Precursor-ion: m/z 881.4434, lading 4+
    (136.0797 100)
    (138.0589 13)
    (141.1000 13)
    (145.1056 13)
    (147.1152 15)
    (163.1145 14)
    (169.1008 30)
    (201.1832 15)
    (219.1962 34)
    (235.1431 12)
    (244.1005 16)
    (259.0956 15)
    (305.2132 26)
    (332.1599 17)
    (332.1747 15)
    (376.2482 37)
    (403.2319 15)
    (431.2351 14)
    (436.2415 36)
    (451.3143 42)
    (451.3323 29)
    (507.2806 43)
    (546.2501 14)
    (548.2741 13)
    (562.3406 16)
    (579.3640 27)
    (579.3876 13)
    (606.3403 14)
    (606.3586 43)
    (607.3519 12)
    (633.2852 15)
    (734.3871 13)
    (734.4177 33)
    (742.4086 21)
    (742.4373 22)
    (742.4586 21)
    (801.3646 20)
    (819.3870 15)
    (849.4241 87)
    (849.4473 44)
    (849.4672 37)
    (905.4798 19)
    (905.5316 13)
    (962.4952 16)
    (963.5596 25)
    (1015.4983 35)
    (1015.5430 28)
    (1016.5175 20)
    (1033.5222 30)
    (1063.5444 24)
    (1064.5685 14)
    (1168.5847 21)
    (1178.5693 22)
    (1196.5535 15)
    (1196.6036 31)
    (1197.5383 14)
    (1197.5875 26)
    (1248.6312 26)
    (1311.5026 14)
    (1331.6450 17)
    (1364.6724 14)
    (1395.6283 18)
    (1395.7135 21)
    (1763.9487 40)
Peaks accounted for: y1 +K(+304.21) at 451.3143, y2 +Q at 579.3876, y3 +Y at 742.4373, y8 at 1248.6312, y9 +M(+15.99) at 1395.7135, b2 +(+304.21)-MA at 507.2806, b3 +V at 606.3586, b4 +Q at 734.4177, b5 +D at 849.4473, b7 +PS at 1033.5222, b8 +Y at 1196.6036, b10 +PA at 1364.6724, y2-NH3 at 562.3406, b7-H2O at 1015.4983, b7-NH3 at 1016.5175, b8-H2O at 1178.5693, int YPA at 332.1599, int PAYVDS at 633.2852, tag ion at 305.2132
Match: (+304.21)-MAVQDPSYPAYVDSSVIM(+15.99)GQTGYYQK(+304.21) (0.90)
PTMs: an iTRAQ 8-plex tag on the N-terminus, oxidation on M18 and an iTRAQ 8-plex tag on K26 | Formula: C143[13C]14H240N36[15N]2O49S2 | Error: +3.9 ppm | Share of listed intensity explained: 33% | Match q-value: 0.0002 | Precursor neutral mass: 3521.744 Da | Stretches of unproven order: M1-A2, P6-S7, P9-A10, Y11-I17, G19-Y23

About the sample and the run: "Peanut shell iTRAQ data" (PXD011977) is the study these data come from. The sample was obtained from Arachis hypogaea. Recorded for this sample: run type: fraction series; material: shell; extract: high-pH reversed-phase peptide fraction; itraq channels: mixed treatment conditions. Proteins were cut into peptides with trypsin. The spectra were recorded on TripleTOF 5600.